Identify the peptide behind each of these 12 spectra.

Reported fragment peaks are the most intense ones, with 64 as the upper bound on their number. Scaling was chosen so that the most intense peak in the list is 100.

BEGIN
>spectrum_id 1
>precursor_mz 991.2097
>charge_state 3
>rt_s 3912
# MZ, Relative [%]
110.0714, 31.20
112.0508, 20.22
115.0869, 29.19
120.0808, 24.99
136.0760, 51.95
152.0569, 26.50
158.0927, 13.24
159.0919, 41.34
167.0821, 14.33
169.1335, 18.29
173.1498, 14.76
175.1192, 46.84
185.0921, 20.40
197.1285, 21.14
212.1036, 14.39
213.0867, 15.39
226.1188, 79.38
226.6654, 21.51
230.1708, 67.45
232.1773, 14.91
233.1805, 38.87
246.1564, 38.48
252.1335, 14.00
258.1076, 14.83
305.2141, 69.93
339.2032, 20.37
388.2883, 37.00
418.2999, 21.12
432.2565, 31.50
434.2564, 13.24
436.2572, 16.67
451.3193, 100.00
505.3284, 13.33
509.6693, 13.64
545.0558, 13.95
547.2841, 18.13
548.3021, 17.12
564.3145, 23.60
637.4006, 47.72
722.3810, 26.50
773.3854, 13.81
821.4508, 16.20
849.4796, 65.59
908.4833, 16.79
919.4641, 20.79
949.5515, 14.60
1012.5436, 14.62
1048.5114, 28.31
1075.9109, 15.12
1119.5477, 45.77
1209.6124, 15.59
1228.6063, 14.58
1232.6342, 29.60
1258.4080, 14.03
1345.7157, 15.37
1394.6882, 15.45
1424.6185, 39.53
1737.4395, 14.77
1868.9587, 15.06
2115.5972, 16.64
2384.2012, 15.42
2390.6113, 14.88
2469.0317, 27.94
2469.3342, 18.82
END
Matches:
  [+304.2071]-ENLEEEAIIMK[+304.2071]DVPDWK[+304.2071] | 0.99
Marked peaks: 159.0919 is imm(W) | 305.2141 is tag ion | 434.2564 is b1 | 451.3193 is y1 | 548.3021 is b2 | 637.4006 is y2 | 849.4796 is y4 | 919.4641 is b5 | 1012.5436 is b12++ | 1048.5114 is b6 | 1119.5477 is b7 | 1232.6342 is b8 | 1345.7157 is b9

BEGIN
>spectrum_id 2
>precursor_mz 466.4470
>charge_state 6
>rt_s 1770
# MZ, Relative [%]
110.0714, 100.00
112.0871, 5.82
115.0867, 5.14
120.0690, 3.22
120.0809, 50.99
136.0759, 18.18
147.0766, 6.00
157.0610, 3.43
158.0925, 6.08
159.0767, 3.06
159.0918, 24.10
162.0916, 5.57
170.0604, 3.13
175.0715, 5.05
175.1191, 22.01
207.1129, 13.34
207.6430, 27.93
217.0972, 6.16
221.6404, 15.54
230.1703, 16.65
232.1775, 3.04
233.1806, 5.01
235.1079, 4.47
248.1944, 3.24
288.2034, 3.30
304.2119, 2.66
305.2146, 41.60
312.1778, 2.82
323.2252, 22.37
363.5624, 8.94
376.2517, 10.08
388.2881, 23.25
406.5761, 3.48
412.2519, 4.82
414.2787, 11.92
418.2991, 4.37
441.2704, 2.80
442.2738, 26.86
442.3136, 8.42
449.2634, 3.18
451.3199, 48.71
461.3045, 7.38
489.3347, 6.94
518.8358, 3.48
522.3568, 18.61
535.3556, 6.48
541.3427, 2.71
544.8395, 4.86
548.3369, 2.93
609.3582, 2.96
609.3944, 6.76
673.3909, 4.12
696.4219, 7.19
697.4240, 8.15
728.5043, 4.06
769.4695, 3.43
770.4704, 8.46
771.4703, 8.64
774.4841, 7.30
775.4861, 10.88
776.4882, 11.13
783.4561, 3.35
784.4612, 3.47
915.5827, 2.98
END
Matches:
  [+304.2071]-HVK[+304.2071]DEQIEHWK[+304.2071]K[+304.2071] | 0.99
Marked peaks: 110.0714 is imm(H) | 159.0918 is imm(W) | 221.6404 is b1++ | 305.2146 is tag ion | 363.5624 is b4+++ | 406.5761 is b5+++ | 414.2787 is a1 | 442.2738 is b1 | 442.3136 is y2++ | 449.2634 is b6+++ | 451.3199 is y1 | 535.3556 is y3++ | 541.3427 is b2 | 544.8395 is b4++ | 609.3582 is b5++ | 673.3909 is b6++

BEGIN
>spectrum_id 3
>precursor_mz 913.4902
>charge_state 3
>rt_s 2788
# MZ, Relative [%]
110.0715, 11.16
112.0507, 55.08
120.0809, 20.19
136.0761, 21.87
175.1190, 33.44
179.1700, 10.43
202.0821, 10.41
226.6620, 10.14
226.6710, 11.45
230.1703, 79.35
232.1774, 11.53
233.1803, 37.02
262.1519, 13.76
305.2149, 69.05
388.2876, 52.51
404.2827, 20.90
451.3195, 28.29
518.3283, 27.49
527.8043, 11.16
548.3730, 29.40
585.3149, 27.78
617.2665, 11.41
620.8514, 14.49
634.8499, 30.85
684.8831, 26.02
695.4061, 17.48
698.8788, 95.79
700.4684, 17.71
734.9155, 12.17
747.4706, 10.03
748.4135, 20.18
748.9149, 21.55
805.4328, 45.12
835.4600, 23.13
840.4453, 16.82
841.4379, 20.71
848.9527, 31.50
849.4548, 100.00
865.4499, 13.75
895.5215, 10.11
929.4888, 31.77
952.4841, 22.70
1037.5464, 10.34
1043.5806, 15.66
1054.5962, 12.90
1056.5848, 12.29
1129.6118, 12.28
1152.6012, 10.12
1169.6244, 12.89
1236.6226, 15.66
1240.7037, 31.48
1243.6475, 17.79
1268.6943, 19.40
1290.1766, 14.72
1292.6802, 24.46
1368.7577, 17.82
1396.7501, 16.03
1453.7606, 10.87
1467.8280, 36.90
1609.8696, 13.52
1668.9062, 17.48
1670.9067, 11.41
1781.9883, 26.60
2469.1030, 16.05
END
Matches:
  [+304.2071]-GSYRGGSISVQVNSIK[+304.2071]FDSE | 0.90
Marked peaks: 120.0809 is imm(F) | 136.0761 is imm(Y) | 202.0821 is internal-GGS | 305.2149 is tag ion | 585.3149 is b9++ | 634.8499 is b10++ | 695.4061 is internal-K[+304.2071]FD | 698.8788 is b11++ | 747.4706 is internal-NSIK[+304.2071] | 748.4135 is b12++ | 748.9149 is b12++ isotope | 805.4328 is b13++ | 840.4453 is b14-NH3++ | 848.9527 is b14++ | 865.4499 is b6-NH3 | 929.4888 is y5 | 952.4841 is b7-NH3 | 1129.6118 is y7 | 1152.6012 is b9-NH3 | 1169.6244 is b9 | 1240.7037 is a10 | 1243.6475 is y8 | 1268.6943 is b10 | 1368.7577 is a11 | 1396.7501 is b11 | 1453.7606 is y10-NH3 | 1609.8696 is b13

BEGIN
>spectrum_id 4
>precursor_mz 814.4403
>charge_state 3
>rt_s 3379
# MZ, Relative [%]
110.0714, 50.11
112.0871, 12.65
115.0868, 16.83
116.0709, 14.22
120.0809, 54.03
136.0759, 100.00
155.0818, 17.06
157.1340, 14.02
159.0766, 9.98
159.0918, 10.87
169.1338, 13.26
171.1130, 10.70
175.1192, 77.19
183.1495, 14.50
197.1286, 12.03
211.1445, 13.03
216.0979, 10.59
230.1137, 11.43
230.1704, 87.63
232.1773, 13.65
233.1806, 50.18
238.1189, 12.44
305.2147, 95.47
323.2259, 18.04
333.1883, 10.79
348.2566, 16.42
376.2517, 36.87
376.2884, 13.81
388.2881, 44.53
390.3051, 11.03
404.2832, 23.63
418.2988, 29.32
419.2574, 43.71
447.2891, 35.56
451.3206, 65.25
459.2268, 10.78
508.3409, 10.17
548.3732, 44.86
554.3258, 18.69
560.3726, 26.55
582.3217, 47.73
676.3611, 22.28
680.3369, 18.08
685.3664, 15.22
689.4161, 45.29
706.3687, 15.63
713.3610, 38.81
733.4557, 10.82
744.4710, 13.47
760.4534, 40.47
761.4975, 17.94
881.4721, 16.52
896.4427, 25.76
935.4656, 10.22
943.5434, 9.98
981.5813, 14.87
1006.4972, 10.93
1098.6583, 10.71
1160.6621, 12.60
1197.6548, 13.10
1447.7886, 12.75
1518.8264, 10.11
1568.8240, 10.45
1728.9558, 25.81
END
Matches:
  [+304.2071]-NYMPLAFSDK[+304.2071]YGLGTR | 0.99
Marked peaks: 112.0871 is imm(R-NH3) | 120.0809 is imm(F) | 136.0759 is imm(Y) | 175.1192 is y1 | 305.2147 is tag ion | 333.1883 is y3 | 419.2574 is b1 | 554.3258 is a2 | 582.3217 is b2 | 685.3664 is a3 | 713.3610 is b3 | 1098.6583 is y7 | 1447.7886 is y10 | 1518.8264 is y11 | 1728.9558 is y13

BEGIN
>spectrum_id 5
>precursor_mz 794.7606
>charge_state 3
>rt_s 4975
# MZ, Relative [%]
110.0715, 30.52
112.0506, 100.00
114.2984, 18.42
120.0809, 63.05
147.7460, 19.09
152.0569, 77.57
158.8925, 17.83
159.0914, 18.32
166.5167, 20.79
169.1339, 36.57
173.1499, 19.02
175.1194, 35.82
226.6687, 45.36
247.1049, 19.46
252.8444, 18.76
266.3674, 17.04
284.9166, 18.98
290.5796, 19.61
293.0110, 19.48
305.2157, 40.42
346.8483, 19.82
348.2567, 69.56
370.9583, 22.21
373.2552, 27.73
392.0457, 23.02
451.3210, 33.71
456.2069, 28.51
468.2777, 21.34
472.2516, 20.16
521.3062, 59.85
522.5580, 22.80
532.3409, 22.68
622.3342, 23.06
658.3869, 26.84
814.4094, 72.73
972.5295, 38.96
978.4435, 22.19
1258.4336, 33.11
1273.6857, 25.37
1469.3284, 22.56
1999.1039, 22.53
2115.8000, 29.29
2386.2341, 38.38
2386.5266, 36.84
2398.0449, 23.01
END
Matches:
  [+304.2071]-YMASGPVVAMVWQGLDVVR | 0.90
Marked peaks: 159.0914 is imm(W) | 175.1194 is y1 | 305.2157 is tag ion | 373.2552 is y3 | 468.2777 is b1 | 658.3869 is y6 | 814.4094 is b5 | 972.5295 is y8 | 1273.6857 is y11

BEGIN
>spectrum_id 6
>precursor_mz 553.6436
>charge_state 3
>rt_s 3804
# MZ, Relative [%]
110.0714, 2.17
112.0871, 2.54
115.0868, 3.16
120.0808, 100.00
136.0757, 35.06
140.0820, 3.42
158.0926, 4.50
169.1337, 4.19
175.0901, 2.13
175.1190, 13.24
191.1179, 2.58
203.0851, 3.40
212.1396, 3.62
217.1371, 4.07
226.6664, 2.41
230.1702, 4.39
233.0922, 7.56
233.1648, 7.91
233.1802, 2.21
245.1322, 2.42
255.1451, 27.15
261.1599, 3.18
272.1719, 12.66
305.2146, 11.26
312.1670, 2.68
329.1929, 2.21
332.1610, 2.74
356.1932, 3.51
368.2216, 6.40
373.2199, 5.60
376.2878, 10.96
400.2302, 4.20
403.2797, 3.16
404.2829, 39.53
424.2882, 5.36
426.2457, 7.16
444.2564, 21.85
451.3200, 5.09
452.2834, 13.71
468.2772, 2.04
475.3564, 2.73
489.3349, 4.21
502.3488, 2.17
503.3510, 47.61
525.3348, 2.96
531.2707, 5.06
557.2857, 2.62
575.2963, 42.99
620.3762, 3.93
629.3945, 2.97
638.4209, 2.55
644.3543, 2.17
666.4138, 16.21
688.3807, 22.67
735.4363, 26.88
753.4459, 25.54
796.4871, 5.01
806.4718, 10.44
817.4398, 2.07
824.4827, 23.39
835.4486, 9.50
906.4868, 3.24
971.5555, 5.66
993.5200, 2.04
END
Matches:
  [+304.2071]-VVYSAFLMATPR | 0.99
Marked peaks: 112.0871 is imm(R-NH3) | 120.0808 is imm(F) | 136.0757 is imm(Y) | 158.0926 is y1-NH3 | 175.0901 is internal-MA-CO | 175.1190 is y1 | 203.0851 is internal-MA | 217.1371 is internal-LM-CO | 233.1648 is internal-FL-CO | 245.1322 is internal-LM | 255.1451 is y2-NH3 | 261.1599 is internal-FL | 272.1719 is y2 | 305.2146 is tag ion | 356.1932 is y3-NH3 | 373.2199 is y3 | 376.2878 is a1 | 404.2829 is b1 | 426.2457 is y4-H2O | 444.2564 is y4 | 475.3564 is a2 | 503.3510 is b2 | 557.2857 is y5-H2O | 575.2963 is y5 | 638.4209 is a3 | 666.4138 is b3 | 688.3807 is y6 | 735.4363 is b4-H2O | 753.4459 is b4 | 796.4871 is a5 | 806.4718 is b5-H2O | 817.4398 is y7-H2O | 824.4827 is b5 | 835.4486 is y7 | 906.4868 is y8 | 971.5555 is b6 | 993.5200 is y9

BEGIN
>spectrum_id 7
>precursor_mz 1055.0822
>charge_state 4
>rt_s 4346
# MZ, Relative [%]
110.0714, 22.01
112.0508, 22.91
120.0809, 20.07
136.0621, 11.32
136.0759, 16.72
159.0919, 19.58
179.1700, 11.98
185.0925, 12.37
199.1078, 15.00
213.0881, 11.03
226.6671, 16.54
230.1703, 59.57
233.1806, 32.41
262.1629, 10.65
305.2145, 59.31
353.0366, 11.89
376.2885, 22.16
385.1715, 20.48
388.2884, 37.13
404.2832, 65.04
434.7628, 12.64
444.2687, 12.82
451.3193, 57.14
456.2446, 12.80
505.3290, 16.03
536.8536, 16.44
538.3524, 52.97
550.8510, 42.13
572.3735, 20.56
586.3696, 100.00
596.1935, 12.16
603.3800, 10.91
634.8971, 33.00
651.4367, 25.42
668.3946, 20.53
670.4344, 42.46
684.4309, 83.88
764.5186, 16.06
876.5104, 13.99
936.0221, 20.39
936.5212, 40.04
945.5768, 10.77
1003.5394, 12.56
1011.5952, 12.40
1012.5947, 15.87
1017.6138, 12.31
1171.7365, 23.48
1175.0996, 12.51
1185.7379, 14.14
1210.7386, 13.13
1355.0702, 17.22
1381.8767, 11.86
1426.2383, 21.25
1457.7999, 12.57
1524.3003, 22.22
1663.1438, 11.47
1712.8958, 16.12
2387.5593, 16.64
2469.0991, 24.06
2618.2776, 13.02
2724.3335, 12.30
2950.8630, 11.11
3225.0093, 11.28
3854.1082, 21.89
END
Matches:
  [+304.2071]-VTYK[+304.2071]APVPTGEVYFADSFDRGTLSGWILSK[+304.2071] | 0.90
Marked peaks: 120.0809 is imm(F) | 136.0759 is imm(Y) | 159.0919 is imm(W) | 199.1078 is internal-PT | 305.2145 is tag ion | 376.2885 is a1 | 385.1715 is internal-PTGE | 404.2832 is b1 | 451.3193 is y1 | 505.3290 is b2 | 538.3524 is y2 | 550.8510 is b4++ | 586.3696 is b5++ | 634.8971 is b6++ | 651.4367 is y3 | 668.3946 is b3 | 684.4309 is b7++ | 764.5186 is y4 | 876.5104 is b11++ | 936.0221 is y14++ | 936.5212 is y14++ isotope | 1171.7365 is b5

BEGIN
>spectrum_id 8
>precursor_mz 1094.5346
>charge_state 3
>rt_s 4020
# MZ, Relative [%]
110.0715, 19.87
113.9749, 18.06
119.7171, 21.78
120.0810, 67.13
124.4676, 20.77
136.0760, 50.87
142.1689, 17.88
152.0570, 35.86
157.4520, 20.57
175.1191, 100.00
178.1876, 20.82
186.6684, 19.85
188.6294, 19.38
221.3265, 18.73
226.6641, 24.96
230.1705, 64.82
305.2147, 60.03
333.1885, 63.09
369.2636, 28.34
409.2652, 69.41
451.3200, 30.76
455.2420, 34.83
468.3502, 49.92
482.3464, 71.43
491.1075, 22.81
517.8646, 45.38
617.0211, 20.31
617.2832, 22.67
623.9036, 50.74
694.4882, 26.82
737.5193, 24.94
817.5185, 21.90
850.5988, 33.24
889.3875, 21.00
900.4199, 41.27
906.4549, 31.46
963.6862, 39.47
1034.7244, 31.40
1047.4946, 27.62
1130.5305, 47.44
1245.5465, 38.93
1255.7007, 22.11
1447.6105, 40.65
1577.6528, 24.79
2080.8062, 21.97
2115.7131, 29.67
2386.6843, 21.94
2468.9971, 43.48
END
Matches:
  [+304.2071]-K[+304.2071]LLAPDM[+15.9949]FTESDDM[+15.9949]FAAYFDSAR | 0.90
Marked peaks: 120.0810 is imm(F) | 136.0760 is imm(Y) | 175.1191 is y1 | 305.2147 is tag ion | 333.1885 is y3 | 369.2636 is b1++ | 482.3464 is b3++ | 517.8646 is b4++ | 623.9036 is b6++ | 737.5193 is b1 | 850.5988 is b2 | 900.4199 is y8 | 963.6862 is b3 | 1034.7244 is b4 | 1047.4946 is y9 | 1130.5305 is y10-CH4SO | 1245.5465 is y11-CH4SO | 1447.6105 is y13-CH4SO

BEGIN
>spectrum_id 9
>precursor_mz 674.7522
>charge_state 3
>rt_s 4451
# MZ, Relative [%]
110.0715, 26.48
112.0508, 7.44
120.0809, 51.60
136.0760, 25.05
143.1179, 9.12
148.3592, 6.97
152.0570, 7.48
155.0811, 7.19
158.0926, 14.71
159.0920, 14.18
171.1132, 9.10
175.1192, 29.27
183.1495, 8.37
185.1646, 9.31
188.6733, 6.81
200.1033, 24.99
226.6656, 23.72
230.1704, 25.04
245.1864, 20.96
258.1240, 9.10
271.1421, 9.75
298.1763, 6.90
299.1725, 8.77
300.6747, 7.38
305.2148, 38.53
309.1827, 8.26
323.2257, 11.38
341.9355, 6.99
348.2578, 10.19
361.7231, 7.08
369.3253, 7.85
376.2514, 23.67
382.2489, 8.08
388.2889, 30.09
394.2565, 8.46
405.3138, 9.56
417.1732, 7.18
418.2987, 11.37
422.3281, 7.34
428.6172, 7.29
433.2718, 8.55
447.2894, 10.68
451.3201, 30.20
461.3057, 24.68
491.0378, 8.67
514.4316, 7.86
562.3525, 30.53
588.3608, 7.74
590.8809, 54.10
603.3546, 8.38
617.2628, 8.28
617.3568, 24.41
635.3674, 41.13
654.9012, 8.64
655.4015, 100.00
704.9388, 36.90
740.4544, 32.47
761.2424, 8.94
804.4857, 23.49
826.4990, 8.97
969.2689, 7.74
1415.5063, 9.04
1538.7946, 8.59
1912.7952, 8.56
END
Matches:
  [+304.2071]-AASTIK[+304.2071]EVAQAVLL | 0.99
Marked peaks: 245.1864 is y2 | 271.1421 is internal-AQA | 299.1725 is internal-VAQ | 305.2148 is tag ion | 348.2578 is a1 | 376.2514 is b1 | 447.2894 is b2 | 590.8809 is b6++ | 617.3568 is b4-H2O | 635.3674 is b4 | 655.4015 is b7++ | 704.9388 is b8++ | 740.4544 is b9++ | 804.4857 is b10++

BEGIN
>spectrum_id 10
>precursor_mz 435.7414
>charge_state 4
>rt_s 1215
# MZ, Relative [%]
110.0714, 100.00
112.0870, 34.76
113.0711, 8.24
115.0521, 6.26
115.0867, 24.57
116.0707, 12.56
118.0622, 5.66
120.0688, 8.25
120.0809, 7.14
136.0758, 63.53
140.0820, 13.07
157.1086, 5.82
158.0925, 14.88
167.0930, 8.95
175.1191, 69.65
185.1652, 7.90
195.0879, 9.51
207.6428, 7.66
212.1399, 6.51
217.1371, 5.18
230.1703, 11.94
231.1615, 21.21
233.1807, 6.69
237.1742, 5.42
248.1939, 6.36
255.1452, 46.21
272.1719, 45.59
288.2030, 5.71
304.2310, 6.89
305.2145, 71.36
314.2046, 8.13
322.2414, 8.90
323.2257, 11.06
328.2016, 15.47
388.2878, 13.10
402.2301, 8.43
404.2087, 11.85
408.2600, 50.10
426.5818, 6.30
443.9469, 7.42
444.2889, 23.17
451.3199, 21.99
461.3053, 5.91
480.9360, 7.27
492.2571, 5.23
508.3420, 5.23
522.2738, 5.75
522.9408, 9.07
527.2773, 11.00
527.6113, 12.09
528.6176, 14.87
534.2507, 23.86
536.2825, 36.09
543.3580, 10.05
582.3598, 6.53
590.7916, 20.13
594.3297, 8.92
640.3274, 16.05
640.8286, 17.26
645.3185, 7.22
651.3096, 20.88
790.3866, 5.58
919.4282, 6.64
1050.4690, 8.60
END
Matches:
  [+304.2071]-RVIMERDTYPR | 0.99
Marked peaks: 112.0870 is imm(R-NH3) | 136.0758 is imm(Y) | 157.1086 is y1-H2O | 158.0925 is y1-NH3 | 175.1191 is y1 | 231.1615 is b1++ | 255.1452 is y2-NH3 | 272.1719 is y2 | 305.2145 is tag ion | 402.2301 is b7+++ | 404.2087 is y6++ | 534.2507 is y8++ | 536.2825 is y4 | 543.3580 is b2-NH3 | 590.7916 is y9++ | 594.3297 is b7-NH3++ | 640.3274 is y10++ | 640.8286 is y10++ isotope | 651.3096 is y5 | 790.3866 is y6-NH3 | 919.4282 is y7-NH3 | 1050.4690 is y8-NH3

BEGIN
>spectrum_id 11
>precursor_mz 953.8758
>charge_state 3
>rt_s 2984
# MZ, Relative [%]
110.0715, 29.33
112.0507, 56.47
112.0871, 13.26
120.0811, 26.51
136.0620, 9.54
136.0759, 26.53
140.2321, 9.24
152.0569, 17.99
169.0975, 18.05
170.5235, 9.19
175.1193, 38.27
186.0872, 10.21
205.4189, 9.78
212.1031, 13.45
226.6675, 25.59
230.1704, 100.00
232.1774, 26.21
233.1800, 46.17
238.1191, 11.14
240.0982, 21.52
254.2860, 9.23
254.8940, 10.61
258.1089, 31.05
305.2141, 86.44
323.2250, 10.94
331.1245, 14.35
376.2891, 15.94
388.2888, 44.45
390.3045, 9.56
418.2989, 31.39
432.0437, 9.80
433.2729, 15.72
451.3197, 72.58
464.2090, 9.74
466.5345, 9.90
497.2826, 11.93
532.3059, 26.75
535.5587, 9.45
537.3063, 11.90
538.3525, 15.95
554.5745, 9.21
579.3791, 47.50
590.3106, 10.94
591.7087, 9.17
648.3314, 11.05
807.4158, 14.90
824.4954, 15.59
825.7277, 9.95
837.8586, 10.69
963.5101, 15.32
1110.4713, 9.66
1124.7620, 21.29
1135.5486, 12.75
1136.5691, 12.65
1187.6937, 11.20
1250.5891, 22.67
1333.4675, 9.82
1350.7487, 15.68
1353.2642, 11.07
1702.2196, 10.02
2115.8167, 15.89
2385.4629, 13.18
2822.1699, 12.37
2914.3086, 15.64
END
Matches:
  [+42.0106]-ASGADSK[+304.2071]GDDLSTAILK[+304.2071]QK[+304.2071] | 0.90
Marked peaks: 240.0982 is b3-H2O | 258.1089 is b3 | 305.2141 is tag ion | 451.3197 is y1 | 579.3791 is y2 | 963.5101 is b7 | 1124.7620 is y4 | 1135.5486 is b9 | 1250.5891 is b10

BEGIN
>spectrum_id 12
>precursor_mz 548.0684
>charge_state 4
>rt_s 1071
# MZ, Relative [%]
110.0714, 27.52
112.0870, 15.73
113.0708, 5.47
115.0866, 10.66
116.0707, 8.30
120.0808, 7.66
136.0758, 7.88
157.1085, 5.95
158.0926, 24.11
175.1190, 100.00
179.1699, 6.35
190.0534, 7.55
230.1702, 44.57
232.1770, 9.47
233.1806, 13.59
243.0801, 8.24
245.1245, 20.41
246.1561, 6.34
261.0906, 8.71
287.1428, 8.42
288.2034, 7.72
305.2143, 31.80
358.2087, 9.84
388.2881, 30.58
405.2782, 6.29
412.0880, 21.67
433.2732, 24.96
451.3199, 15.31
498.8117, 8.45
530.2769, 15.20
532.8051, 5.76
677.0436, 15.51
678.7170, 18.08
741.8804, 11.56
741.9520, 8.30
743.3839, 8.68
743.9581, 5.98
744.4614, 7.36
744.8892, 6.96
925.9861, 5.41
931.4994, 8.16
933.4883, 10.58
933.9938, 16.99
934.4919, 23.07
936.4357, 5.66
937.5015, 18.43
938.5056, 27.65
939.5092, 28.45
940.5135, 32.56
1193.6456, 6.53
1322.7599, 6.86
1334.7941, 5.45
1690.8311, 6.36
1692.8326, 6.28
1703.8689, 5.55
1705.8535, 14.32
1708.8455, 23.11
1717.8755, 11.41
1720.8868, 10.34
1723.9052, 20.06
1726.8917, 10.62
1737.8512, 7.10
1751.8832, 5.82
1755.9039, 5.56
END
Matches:
  [+304.2071]-QMK[+304.2071]EEQEK[+304.2071]AR | 0.99
Marked peaks: 112.0870 is imm(R-NH3) | 157.1085 is y1-H2O | 158.0926 is y1-NH3 | 175.1190 is y1 | 246.1561 is y2 | 305.2143 is tag ion | 405.2782 is a1 | 433.2732 is b1 | 498.8117 is b3++ | 532.8051 is y6++ | 1193.6456 is y7

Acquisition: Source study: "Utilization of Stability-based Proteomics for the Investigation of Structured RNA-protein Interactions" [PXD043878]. The sample comes from Homo sapiens. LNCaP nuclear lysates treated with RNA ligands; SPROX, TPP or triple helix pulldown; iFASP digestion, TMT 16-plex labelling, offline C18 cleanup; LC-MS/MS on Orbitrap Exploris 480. Sample details: strain: LNCaP; material: nuclear lysate. Proteolysis was carried out with trypsin. The spectra come from Orbitrap Exploris 480, and fragmentation was by HCD.